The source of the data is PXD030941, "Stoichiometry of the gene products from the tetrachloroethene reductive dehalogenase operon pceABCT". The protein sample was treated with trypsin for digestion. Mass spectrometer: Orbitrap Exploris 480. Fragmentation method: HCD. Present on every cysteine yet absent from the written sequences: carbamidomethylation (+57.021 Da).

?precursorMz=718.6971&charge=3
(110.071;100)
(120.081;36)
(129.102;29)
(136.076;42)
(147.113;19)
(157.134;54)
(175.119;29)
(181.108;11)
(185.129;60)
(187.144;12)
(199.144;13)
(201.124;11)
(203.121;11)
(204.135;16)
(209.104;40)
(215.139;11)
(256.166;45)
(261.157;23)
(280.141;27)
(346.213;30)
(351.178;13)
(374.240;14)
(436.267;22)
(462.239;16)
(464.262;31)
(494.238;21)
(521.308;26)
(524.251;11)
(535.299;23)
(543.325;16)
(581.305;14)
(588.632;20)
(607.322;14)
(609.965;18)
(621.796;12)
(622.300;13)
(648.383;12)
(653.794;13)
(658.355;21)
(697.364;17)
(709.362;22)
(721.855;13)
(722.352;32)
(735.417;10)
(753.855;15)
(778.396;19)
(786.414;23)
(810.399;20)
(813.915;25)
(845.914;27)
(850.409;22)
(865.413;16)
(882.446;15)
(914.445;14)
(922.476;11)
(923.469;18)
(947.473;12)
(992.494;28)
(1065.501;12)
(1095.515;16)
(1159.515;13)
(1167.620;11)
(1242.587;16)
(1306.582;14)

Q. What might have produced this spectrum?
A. {"ALAAHALSIFGDHQDVM(+15.99)SVR": 0.99}

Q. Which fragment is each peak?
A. 110.071 -> imm. H; 120.081 -> imm. F; 157.134 -> a2; 175.119 -> y1; 181.108 -> internal AH-CO; 185.129 -> b2; 201.124 -> internal LS; 209.104 -> internal AH; 256.166 -> b3; 280.141 -> internal AAH; 351.178 -> internal AAHA; 436.267 -> a5; 462.239 -> y8-CH4SO(2+); 464.262 -> b5; 494.238 -> y8(2+); 535.299 -> b6; 543.325 -> y5-CH4SO; 607.322 -> y5; 621.796 -> y11-CH4SO(2+); 622.300 -> y11-CH4SO(2+) isotope; 648.383 -> b7; 653.794 -> y11(2+); 658.355 -> y6-CH4SO; 697.364 -> precursor-CH4SO(3+); 721.855 -> y13-CH4SO(2+); 722.352 -> y6; 735.417 -> b8; 753.855 -> y13(2+); 778.396 -> y14-CH4SO(2+); 786.414 -> y7-CH4SO; 810.399 -> y14(2+); 813.915 -> y15-CH4SO(2+); 845.914 -> y15(2+); 850.409 -> y7; 882.446 -> y16-CH4SO(2+); 914.445 -> y16(2+); 923.469 -> y8-CH4SO; 1095.515 -> y10-CH4SO; 1159.515 -> y10; 1167.620 -> b12; 1242.587 -> y11-CH4SO; 1306.582 -> y11